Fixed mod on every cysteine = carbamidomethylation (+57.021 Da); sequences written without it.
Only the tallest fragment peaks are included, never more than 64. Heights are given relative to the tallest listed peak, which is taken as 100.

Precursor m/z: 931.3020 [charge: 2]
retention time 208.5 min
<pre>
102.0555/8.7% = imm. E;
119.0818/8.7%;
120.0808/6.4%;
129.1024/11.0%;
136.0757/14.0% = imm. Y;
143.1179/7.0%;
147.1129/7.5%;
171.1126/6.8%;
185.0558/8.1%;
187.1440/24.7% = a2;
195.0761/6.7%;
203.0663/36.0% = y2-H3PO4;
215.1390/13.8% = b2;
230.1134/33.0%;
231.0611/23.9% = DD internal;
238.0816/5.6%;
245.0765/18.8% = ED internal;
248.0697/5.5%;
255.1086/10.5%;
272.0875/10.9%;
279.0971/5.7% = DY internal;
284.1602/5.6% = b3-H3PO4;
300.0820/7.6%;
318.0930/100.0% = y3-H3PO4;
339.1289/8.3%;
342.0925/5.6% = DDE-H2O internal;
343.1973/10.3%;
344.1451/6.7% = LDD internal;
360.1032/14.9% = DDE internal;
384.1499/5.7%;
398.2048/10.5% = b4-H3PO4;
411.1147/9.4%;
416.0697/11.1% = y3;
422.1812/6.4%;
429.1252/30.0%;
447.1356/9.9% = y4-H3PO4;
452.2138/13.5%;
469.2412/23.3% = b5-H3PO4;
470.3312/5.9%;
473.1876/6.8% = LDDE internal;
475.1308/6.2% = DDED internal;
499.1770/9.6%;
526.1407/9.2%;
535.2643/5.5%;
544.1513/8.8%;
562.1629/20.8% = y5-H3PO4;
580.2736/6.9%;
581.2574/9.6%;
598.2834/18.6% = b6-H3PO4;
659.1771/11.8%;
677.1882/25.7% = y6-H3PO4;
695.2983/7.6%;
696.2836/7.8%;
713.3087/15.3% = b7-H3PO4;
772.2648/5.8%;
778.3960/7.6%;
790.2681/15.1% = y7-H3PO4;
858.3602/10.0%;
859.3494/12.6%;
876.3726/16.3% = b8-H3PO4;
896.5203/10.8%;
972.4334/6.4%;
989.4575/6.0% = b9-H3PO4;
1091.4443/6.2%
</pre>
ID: TLS(ph)NAEDYLDDEDS(ph)D, probability 98%
Modifications: phosphorylation on S3 and phosphorylation on S14; Calculated monoisotopic mass: 1860.5864 Da; Error: +1.7 ppm; Matched intensity: 56%; Backbone bonds with an ion: 2 of 14; Observed mass: 1860.589 Da

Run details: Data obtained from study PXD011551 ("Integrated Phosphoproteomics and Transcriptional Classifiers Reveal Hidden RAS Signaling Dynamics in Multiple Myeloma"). Origin (species): Homo sapiens. Sample conditions: health: multiple myeloma; strain: AMO-1; extract: phosphopeptide enrichment (Fe3+-IMAC). The protein sample was treated with trypsin for digestion. Note that the data were acquired on Q Exactive Plus with HCD fragmentation.